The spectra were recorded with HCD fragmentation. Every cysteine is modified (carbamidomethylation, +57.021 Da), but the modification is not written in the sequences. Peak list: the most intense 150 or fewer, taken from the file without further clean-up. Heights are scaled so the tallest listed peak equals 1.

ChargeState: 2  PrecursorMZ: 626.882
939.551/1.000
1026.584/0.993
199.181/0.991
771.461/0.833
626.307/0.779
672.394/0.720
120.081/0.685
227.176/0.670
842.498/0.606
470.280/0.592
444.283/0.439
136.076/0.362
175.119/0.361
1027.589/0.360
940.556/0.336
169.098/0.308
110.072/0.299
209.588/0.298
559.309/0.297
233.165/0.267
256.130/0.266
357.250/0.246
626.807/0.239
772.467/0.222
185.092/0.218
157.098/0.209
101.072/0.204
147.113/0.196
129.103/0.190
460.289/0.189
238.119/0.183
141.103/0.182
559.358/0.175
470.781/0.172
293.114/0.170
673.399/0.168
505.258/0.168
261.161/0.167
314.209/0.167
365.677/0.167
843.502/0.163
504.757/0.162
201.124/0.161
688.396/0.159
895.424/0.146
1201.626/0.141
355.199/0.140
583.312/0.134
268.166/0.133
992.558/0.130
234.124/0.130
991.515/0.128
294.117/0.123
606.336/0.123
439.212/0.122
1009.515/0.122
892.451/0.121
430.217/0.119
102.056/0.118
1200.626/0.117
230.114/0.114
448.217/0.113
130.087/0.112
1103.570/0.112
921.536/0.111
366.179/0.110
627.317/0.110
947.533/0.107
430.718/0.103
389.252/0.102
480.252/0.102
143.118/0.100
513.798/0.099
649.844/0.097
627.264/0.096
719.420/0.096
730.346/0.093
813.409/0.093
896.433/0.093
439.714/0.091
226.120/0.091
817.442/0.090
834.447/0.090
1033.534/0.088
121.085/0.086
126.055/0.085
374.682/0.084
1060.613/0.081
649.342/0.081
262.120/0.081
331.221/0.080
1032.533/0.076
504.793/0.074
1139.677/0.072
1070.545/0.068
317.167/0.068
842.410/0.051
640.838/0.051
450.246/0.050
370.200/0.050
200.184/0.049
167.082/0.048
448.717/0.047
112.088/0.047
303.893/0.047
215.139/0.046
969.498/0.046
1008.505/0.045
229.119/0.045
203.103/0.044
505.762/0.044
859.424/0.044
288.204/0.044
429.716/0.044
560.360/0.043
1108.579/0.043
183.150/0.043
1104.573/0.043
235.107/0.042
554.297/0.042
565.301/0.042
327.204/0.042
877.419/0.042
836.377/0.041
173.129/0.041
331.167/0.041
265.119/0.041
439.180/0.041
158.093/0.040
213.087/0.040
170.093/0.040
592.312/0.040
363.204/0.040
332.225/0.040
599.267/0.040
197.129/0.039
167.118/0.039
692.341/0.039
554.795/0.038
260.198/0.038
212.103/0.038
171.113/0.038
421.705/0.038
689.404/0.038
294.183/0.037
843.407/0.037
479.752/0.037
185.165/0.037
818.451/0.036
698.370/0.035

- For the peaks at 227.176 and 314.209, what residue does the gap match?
  Delta = 87.033; match: serine (S) (residue mass 87.032).

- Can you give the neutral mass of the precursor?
  Mass (neutral) 1251.749 Da, computed as (m/z − 1.00728) × 2.

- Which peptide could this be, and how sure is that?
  {"LLSPAVIDSPLK": 0.99}

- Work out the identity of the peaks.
  y1-H2O	129.10
y1-NH3	130.09
int. PA-CO	141.10
int. AV-CO	143.12
y1	147.11
int. SP-CO	157.10
int. SP-H2O	167.08
int. PA	169.10
int. AV	171.11
int. LS-CO	173.13
int. SP	185.09
a2	199.18
a2 M+1	200.18
int. LS	201.12
b2	227.18
int. ID	229.12
int. SPA-H2O	238.12
int. SPA	256.13
y2	260.20
int. PAV	268.17
b3	314.21
int. SPAV	355.20
y3	357.25
y4	444.28
y9²⁺	470.28
y9²⁺ M+1	470.78
y10-H2O²⁺	504.79
y10²⁺	513.80
y5	559.31
int. PAVIDS	583.31
y6	672.39
y6 M+1	673.40
y7	771.46
y7 M+1	772.47
y8	842.50
y8 M+1	843.50
y9-H2O	921.54
y9	939.55
y9 M+1	940.56
y10	1026.58
y10 M+1	1027.59
y11	1139.68

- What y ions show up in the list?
  y1, y2, y3, y4, y5, y6, y7, y8, y9, y10 and y11.

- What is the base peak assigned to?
  The peak at m/z 939.551 is the ion y9, which here means the last 9 residues (PAVIDSPLK), charge 1+.